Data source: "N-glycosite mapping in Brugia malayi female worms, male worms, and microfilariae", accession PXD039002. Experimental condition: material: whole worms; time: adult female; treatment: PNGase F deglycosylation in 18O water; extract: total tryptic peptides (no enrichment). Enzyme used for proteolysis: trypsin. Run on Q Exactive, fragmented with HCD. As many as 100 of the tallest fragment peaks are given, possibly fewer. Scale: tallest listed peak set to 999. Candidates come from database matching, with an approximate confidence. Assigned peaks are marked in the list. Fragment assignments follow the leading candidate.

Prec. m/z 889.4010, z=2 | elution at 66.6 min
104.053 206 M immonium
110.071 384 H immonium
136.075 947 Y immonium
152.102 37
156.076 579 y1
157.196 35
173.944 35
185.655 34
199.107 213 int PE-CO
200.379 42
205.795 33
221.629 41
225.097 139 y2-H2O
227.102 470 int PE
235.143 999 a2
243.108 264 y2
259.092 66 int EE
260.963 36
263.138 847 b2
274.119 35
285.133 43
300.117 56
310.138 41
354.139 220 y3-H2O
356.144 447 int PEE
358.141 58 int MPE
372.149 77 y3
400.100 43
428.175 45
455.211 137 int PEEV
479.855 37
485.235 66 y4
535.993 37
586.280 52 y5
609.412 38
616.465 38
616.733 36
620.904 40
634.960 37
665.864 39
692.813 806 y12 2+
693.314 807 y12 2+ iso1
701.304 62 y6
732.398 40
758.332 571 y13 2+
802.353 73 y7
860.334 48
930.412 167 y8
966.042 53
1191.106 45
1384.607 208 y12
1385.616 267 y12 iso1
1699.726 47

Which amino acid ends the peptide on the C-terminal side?
Histidine, H.

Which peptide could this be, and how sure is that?
YVMPEEVQTDTIESH
Estimated confidence: very strong, 99%
Alternative assignments: none in contention

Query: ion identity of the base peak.
You are looking at a2 at m/z 235.143, which corresponds to the first 2 residues (YV), charge 1+, minus CO.

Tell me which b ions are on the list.
b2.

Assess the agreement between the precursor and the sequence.
Theoretical m/z 889.4011; mass error -0.1 ppm.